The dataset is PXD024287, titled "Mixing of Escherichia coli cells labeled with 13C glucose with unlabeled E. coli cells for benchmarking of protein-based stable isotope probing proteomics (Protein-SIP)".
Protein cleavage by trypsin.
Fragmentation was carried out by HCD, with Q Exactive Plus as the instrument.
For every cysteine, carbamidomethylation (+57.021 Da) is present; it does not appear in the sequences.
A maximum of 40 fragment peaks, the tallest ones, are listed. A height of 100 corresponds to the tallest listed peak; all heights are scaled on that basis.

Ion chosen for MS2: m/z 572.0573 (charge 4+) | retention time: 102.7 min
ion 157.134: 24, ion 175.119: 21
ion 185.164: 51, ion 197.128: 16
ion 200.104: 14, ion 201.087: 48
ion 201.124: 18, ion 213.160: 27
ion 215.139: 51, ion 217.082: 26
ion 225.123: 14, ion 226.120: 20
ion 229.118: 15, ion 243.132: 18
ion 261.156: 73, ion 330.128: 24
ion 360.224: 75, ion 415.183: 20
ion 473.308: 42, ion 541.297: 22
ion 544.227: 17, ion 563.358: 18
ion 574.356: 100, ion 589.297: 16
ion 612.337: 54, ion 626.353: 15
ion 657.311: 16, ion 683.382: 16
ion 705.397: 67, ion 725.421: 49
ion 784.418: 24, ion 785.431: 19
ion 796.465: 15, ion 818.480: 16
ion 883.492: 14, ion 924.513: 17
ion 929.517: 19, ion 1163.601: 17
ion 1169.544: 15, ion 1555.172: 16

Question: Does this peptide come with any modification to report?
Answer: Nope.

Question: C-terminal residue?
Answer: Lysine [K].

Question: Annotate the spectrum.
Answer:
m/z 261.156: y2
m/z 360.224: y3
m/z 473.308: y4
m/z 574.356: y5
m/z 705.397: y6
m/z 818.480: y7
m/z 1163.601: y10
m/z 213.160: b2
m/z 541.297: b5
m/z 612.337: b6
m/z 725.421: b7
m/z 924.513: b9
m/z 929.517: y8-H2O
m/z 185.164: a2
m/z 197.128: internal TL-H2O
m/z 200.104: internal QA
m/z 201.087: internal AE
m/z 215.139: internal TL
m/z 217.082: internal TD
m/z 225.123: internal EL-H2O
m/z 226.120: internal QP
m/z 243.132: internal EL
m/z 415.183: internal PTTD
m/z 544.227: internal PTTDE
m/z 657.311: internal PTTDEL

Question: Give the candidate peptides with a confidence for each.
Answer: VLAEQALAQPTTDELMTLVNK [0.99]